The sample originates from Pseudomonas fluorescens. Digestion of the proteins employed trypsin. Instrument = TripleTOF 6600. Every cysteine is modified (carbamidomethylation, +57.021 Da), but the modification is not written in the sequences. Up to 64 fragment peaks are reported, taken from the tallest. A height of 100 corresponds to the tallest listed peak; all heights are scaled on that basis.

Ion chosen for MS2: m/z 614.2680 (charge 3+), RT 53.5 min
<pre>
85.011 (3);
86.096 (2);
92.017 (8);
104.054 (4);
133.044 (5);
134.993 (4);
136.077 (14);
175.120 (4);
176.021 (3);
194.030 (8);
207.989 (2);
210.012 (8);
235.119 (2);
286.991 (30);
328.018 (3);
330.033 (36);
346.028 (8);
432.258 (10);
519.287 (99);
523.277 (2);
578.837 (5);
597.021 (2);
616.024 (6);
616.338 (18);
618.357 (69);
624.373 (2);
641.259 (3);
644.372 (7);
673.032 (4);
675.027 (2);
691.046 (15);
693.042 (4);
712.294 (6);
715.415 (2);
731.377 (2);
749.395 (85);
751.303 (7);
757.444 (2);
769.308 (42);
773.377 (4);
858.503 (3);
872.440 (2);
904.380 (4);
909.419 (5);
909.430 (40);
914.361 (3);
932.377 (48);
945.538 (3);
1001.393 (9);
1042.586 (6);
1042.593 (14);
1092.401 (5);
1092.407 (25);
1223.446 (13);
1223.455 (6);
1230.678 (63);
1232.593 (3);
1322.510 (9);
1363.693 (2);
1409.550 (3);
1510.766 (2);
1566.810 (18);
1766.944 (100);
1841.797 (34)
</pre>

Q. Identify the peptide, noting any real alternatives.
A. TGHTDEAGYCMVSSAVR
Match probability: 99%

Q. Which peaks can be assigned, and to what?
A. immonium M (104.054), immonium C(cam) (133.044), immonium Y (136.077), y1 (175.120), y4 (432.258), y5 (519.287), y6 (618.357), b6 (641.259), b7 (712.294), y7-H2O (731.377), y7 (749.395), b8-H2O (751.303), b8 (769.308), a9 (904.380), y8 (909.430), b9-H2O (914.361), b9 (932.377), b10 (1092.407), b11 (1223.446), b12 (1322.510), b13 (1409.550)

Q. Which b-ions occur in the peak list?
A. b6, b7, b8, b9, b10, b11, b12 and b13.

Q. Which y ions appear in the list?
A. y1, y4, y5, y6, y7 and y8.

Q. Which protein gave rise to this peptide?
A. serine-type D-Ala-D-Ala carboxypeptidase (E4T63_24500, A0AAP8Z461), residues 226 to 242; it is shared, with other genes numbering 22.